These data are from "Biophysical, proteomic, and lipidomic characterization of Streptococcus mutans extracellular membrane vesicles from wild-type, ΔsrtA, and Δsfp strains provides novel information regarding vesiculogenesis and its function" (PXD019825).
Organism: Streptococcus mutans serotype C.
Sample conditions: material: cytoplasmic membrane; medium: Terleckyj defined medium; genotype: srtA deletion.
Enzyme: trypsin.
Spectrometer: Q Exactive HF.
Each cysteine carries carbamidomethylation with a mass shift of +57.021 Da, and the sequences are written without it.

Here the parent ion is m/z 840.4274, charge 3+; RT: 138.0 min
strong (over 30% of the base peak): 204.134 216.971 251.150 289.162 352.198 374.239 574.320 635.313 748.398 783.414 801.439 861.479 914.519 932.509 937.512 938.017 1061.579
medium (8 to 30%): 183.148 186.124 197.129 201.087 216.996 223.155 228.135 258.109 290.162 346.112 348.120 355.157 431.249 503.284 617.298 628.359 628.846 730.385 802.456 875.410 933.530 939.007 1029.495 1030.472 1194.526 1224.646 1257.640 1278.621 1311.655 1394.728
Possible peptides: {"HLTPADILAEM(+15.99)SYFLNLAEGLGK": 0.90}
Mods: oxidation on M11
Molecular formula: C114H179N27O35S
Theoretical neutral mass: 2518.2778 Da
Mass error: -6.9 ppm
Cleavages seen: 14 of 22
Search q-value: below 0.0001
Species: Streptococcus mutans
Annotation: 186.124 is y2-H2O, 201.087 is AE internal, 204.134 is y2, 223.155 is a2, 228.135 is LN internal, 251.150 is b2, 258.109 is AEG internal, 348.120 is AEM(+15.99) internal, 352.198 is b3, 374.239 is y4, 431.249 is b8^2, 503.284 is y5, 574.320 is y6, 617.298 is b6-H2O, 635.313 is b6, 730.385 is b7-H2O, 748.398 is b7, 801.439 is y8, 861.479 is b8, 914.519 is y9, 932.509 is b9, 1061.579 is b10, 1224.646 is y11, 1394.728 is y13-CH4SO